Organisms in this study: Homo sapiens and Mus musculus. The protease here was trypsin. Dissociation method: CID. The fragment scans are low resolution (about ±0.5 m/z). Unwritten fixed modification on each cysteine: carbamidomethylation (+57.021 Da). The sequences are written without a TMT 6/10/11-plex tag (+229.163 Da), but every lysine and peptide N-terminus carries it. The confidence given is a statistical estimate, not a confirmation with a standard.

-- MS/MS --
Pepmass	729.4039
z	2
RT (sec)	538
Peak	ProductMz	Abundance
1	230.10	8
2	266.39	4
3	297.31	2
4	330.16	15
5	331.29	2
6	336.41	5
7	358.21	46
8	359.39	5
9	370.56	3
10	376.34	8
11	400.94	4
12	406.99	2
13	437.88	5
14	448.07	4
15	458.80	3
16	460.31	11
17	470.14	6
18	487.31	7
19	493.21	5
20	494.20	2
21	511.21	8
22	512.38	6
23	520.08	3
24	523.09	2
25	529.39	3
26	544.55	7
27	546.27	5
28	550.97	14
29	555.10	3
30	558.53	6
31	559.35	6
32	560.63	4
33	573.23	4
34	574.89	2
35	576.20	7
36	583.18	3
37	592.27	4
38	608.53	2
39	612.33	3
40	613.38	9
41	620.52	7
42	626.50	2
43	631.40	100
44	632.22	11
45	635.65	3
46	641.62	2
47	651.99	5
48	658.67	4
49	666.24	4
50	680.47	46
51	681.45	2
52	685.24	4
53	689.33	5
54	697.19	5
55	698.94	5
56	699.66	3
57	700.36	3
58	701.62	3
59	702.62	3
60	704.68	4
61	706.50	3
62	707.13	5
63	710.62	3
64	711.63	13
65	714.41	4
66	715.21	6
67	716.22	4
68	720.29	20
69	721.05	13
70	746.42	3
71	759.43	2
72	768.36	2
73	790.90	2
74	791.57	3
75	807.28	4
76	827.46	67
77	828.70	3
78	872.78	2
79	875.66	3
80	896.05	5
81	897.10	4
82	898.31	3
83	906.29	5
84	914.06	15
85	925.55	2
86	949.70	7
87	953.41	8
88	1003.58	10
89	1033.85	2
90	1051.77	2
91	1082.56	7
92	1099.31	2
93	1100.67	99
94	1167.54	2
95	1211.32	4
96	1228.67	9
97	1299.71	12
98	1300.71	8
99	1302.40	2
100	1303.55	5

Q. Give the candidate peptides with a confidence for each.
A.
#1 QPGAEDSPAK	confident, 99%

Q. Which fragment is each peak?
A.
- a1, 330.16
- b1, 358.21
- y1, 376.34
- b3, 512.38
- y3, 544.55
- y9++, 550.97
- y4-H2O, 613.38
- y4, 631.40
- y4 13C, 632.22
- parent-H2O++, 720.29
- y5, 746.42
- b6, 827.46
- y8, 1003.58
- b9, 1082.56
- y9, 1100.67

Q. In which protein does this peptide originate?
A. Sphingosine-1-phosphate phosphatase 1 (Sgpp1, Q9JI99, Mus musculus), residues 59 to 68.

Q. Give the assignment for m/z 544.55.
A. m/z 544.55 corresponds to y3, i.e. the last 3 residues (PAK), charge 1+.